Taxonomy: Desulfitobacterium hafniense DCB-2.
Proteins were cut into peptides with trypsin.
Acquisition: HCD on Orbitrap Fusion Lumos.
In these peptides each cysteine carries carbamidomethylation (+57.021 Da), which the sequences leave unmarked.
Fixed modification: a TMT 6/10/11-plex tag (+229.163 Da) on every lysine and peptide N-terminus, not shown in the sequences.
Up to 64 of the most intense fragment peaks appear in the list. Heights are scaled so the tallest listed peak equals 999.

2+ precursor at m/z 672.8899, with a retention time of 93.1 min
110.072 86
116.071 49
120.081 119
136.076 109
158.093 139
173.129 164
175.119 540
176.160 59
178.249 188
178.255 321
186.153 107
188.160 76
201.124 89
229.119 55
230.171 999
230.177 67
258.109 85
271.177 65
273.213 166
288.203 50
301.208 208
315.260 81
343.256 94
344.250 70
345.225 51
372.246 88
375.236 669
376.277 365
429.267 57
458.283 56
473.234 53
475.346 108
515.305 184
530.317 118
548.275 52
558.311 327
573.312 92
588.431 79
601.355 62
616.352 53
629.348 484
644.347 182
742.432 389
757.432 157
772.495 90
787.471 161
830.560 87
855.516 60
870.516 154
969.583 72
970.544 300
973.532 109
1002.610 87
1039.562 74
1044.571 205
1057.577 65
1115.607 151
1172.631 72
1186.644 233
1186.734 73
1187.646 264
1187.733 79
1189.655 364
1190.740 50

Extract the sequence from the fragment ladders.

The uncharged mass of the precursor at m/z 672.8899 (2+) is 1343.765 Da.

Here is the y series, read from the C-terminus and starting from water plus a proton (19.018):
y1 175.119: +156.101 = R
y2 288.203: +113.084 = L/I
y3 375.236: +87.033 = S
y(n) 787.471: +412.235 = a gap, not read here
y(n) 973.532: +186.061 = a gap that could be W, or A + D, or E + G
y(n) 1044.571: +71.039 = A
Between the last y ion and the whole peptide (MH+): 300.20 = A with the terminal +229.16

In the b series, reading runs from the N-terminus and begins at a proton (1.007):
b1 301.208: +300.201 = A with the terminal +229.16
b2 372.246: +71.038 = A
b3 429.267: +57.021 = G
b4 558.311: +129.044 = maybe E
b5 629.348: +71.037 = A
b6 742.432: +113.084 = L/I
b7 855.516: +113.084 = L/I
b8 970.544: +115.028 = D
b9 1057.577: +87.033 = S
The last b ion falls 269.18 short of MH+ minus water, which corresponds to a gap that could be L/I + R

These steps get as far as AAG[129.044 Da]ALLDSLR, leaving the gaps open. L is written for L/I.

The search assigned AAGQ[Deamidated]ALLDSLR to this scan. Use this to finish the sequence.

129.044 Da is Q[Deamidated], whose residues add up to 129.043.
Total: 1343.761 Da calculated, 1343.765 Da from the precursor.

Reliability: 0.99
Matched peaks:
230.17,tag ion
375.24,y3
175.12,y1
629.35,b5
742.43,b6
558.31,b4
970.54,b8
301.21,b1
1044.57,y10
273.21,a1
173.13,internal-SL-CO
787.47,y7
158.09,y1-NH3
530.32,a4
973.53,y9
201.12,internal-SL
372.25,b2
258.11,internal-AGQ[Deamidated]
1039.56,b9-H2O
344.25,a2
1057.58,b9
271.18,y2-NH3
601.36,a5
855.52,b7
429.27,b3
229.12,internal-LD
473.23,y4-NH3
288.20,y2